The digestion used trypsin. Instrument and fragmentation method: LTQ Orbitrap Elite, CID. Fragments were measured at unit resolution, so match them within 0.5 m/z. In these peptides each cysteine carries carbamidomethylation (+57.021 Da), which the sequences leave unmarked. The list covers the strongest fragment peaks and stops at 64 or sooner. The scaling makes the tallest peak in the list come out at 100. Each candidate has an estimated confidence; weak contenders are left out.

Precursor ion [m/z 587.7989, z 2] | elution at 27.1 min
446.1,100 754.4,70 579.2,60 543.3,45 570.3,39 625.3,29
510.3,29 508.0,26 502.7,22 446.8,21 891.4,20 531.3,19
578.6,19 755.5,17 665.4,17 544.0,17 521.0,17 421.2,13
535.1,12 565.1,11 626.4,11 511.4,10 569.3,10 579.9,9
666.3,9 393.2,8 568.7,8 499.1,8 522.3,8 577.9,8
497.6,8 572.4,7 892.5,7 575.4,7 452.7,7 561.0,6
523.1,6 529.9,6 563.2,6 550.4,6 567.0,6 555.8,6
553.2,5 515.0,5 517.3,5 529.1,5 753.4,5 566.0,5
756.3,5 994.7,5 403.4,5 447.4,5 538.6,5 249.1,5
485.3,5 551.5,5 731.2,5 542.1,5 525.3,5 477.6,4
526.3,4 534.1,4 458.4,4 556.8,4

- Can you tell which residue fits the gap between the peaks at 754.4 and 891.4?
  The residue mass of histidine (H) is 137.1, which matches the gap of 137.0.

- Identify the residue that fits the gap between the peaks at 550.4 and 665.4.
  The gap equals 115.0 and corresponds to aspartate (D), which has a residue mass of 115.0.

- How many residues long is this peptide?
  10 amino acid residues.

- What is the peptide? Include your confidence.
  * LGIHEDSQNR(+6): 99%

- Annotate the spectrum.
  510.3 → y4
625.3 → y5
754.4 → y6
891.4 → y7
446.1 → y7^2+
502.7 → y8^2+
531.3 → y9^2+
421.2 → b4
550.4 → b5
665.4 → b6
403.4 → b4-H2O
393.2 → a4
522.3 → a5 or y9-H2O^2+
579.2 → p-H2O^2+
511.4 → y4 M+1
626.4 → y5 M+1
666.3 → b6 M+1
755.5 → y6 M+1
892.5 → y7 M+1

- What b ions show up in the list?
  b4, b5 and b6.

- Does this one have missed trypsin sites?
  Missed cleavages: none.

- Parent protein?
  Heat shock protein HSP 90-alpha (HSP90AA1, P07900), residues 447 to 456.